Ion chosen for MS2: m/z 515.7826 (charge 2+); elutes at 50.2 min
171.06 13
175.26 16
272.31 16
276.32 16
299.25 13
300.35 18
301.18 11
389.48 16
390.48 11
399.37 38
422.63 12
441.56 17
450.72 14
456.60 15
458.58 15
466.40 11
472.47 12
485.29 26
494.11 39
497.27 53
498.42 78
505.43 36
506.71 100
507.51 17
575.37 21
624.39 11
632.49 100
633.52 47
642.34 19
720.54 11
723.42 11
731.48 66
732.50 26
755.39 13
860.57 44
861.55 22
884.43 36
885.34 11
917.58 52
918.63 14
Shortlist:
  IGEVGWIEK [99%]
Chemical formula: C48H75N11O14
Monoisotopic mass: 1029.5495 Da
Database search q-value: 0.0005
Protein's organism: Butyrivibrio fibrisolvens
Neutral mass: 1029.551 Da
Order not fixed by the main ion series: none
Fragment annotation: {"y5": 632.49, "precursor-H2O++": 506.71, "y6": 731.48, "y8": 917.58, "y5 isotope": 633.52, "y7": 860.57, "b4": 399.37, "b8": 884.43, "y6 isotope": 732.50, "y7 isotope": 861.55, "y4": 575.37, "b6": 642.34, "b3": 300.35, "y2": 276.32, "a3": 272.31, "y3": 389.48, "y8 isotope": 918.63, "b7": 755.39, "b2": 171.06, "b6-H2O": 624.39, "b8 isotope": 885.34}

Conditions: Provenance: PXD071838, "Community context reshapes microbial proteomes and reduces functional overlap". Digestion of the proteins employed trypsin. Fragmentation | CID. Fragment tolerance: 0.5 m/z.